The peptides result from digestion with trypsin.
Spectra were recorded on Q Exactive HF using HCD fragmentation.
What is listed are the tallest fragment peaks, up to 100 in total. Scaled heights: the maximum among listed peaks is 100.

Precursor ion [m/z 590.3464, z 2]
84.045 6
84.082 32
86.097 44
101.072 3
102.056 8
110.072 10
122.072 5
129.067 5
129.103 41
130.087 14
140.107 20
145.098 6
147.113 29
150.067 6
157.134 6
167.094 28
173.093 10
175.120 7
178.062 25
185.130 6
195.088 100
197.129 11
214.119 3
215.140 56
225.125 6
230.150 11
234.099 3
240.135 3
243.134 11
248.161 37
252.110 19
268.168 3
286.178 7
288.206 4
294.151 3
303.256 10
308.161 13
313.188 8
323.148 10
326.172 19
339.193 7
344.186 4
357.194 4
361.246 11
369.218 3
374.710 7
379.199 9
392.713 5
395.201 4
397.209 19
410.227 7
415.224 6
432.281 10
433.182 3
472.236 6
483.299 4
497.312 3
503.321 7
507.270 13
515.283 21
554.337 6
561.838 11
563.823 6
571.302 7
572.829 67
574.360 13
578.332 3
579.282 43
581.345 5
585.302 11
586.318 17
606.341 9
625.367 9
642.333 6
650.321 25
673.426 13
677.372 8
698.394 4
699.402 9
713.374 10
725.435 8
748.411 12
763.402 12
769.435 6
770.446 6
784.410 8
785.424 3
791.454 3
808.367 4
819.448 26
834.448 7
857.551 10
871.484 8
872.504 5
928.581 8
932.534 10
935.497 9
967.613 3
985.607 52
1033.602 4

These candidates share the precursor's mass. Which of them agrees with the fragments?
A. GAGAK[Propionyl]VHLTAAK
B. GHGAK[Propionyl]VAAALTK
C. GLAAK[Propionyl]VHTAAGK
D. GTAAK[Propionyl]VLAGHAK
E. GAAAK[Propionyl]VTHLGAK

B.

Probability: 90%
Annotated peaks:
y1+	147.113
y2+	248.161
y3+	361.246
y4+	432.281
y5+	503.321
y6+	574.360
y7+	673.426
y8+	857.551
y9+	928.581
y10+	985.607
y11++	561.838
b2+	195.088
b3+	252.110
b4+	323.148
b5+	507.270
b6+	606.341
b7+	677.372
b7++	339.193
b8+	748.411
b8++	374.710
b9+	819.448
b9++	410.227
b10+	932.534
y1-H2O+	129.103
y1-NH3+	130.087
y2-H2O+	230.150
b3-H2O+	234.099
a2+	167.094
a9+	791.454
precursor-H2O++	581.345
int GA-CO	101.072
int GA	129.067
int AL-CO	157.134
int AL	185.130
int LT-H2O	197.129
int AAA	214.119
int LT	215.140
int ALT-H2O	268.168
int ALT	286.178
int GAK[Propionyl]	313.188
imm. K-NH3	84.082
imm. L/I	86.097
imm. H	110.072